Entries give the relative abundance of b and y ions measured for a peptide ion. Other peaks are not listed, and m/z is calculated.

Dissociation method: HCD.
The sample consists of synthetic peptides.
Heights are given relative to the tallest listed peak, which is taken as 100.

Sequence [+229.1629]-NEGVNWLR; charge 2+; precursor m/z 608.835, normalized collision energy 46
175.119; 100 [y1]
288.203; 12 [y2]
344.213; 32 [b1]
473.256; 31 [b2]
474.282; 10 [y3]
530.277; 80 [b3]
588.325; 6 [y4]
629.346; 50 [b4]
687.394; 3 [y5]
743.389; 86 [b5]
744.415; 37 [y6]
873.458; 5 [y7]
929.468; 3 [b6]

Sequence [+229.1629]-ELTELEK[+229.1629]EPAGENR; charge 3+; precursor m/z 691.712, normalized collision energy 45
175.119; 60 [y1]
289.162; 70 [y2]
359.213; 93 [b1]
418.204; 3 [y3]
472.297; 37 [b2]
475.226; 13 [y4]
546.263; 8 [y5]
565.312; 6 [y8++]
573.345; 30 [b3]
629.833; 2 [y9++]
643.316; 100 [y6]
651.389; 14 [b7++]
686.375; 5 [y10++]
702.387; 68 [b4]
715.911; 15 [b8++]
750.896; 2 [y11++]
764.437; 4 [b9++]
772.358; 12 [y7]
799.956; 3 [b10++]
801.420; 4 [y12++]
815.471; 25 [b5]
828.466; 3 [b11++]
857.962; 2 [y13++]
944.514; 26 [b6]
950.009; 3 [b13++]
1129.616; 5 [y8]
1258.659; 4 [y9]
1371.743; 3 [y10]
1500.786; 2 [y11]
1601.833; 1 [y12]

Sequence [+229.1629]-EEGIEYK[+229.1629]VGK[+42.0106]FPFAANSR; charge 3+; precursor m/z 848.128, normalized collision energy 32
175.119; 24 [y1]
262.151; 8 [y2]
359.213; 22 [b1]
376.194; 5 [y3]
447.231; 7 [y4]
455.233; 5 [y8++]
488.255; 21 [b2]
518.268; 5 [y5]
654.366; 62 [b7++]
658.361; 16 [b4]
703.900; 55 [b8++]
732.411; 19 [b9++]
762.389; 57 [y7]
787.404; 25 [b5]
796.959; 15 [y12++]
817.464; 95 [b10++]
878.491; 38 [y13++]
890.998; 100 [b11++]
909.458; 32 [y8]
943.012; 19 [y14++]
1013.059; 18 [b13++]
1028.065; 29 [y16++]
1048.577; 10 [b14++]
1079.563; 11 [y9]
1084.096; 13 [b15++]
1092.586; 11 [y17++]
1136.585; 35 [y10]
1141.117; 11 [b16++]
1184.633; 20 [b17++]
1235.653; 19 [y11]

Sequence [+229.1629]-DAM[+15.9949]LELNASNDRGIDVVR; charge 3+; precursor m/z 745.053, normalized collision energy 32
175.119; 80 [y1]
373.256; 100 [y3]
407.748; 80 [y7++]
676.354; 20 [b4]
714.881; 40 [y13++]
930.952; 40 [b15++]
980.486; 80 [b16++]

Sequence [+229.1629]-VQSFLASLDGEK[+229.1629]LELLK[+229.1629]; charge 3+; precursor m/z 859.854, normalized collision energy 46
329.239; 100 [b1]
376.276; 81 [y1]
457.297; 80 [b2]
489.360; 38 [y2]
544.329; 88 [b3]
601.418; 7 [y6++]
602.444; 31 [y3]
691.398; 71 [b4]
694.450; 18 [y8++]
731.486; 23 [y4]
751.963; 2 [y9++]
804.482; 47 [b5]
808.505; 2 [y10++]
844.570; 14 [y5]
852.021; 2 [y11++]
867.496; 6 [b12++]
875.519; 31 [b6]
887.540; 2 [y12++]
924.038; 3 [b13++]
962.551; 16 [b7]
988.559; 5 [b14++]
1075.635; 3 [b8]
1190.662; 17 [b9]
1201.828; 2 [y6]
1247.683; 3 [b10]
1376.726; 6 [b11]
1387.892; 4 [y8]

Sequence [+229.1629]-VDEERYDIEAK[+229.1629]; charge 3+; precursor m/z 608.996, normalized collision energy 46
329.239; 32 [b1]
376.276; 47 [y1]
429.730; 18 [b5++]
444.266; 100 [b2]
447.313; 64 [y2]
511.261; 2 [b6++]
562.319; 4 [y7++]
568.775; 42 [b7++]
573.308; 54 [b3]
576.355; 42 [y3]
625.317; 3 [b8++]
626.840; 5 [y8++]
689.440; 26 [y4]
689.838; 6 [b9++]
691.362; 5 [y9++]
702.351; 32 [b4]
748.875; 2 [y10++]
804.466; 11 [y5]
967.530; 8 [y6]
1136.542; 4 [b7]
1496.743; 3 [y10]

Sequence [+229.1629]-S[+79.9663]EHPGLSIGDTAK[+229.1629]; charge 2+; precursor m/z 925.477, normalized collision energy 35
376.276; 75 [y1]
397.169; 10 [b1]
447.313; 21 [y2]
526.211; 5 [b2]
548.361; 92 [y3]
594.345; 18 [y10++]
662.875; 7 [y11++]
663.387; 13 [y4]
720.409; 48 [y5]
833.493; 17 [y6]
920.525; 35 [y7]
1033.609; 10 [y8]
1090.631; 13 [y9]
1187.683; 100 [y10]
1324.742; 5 [y11]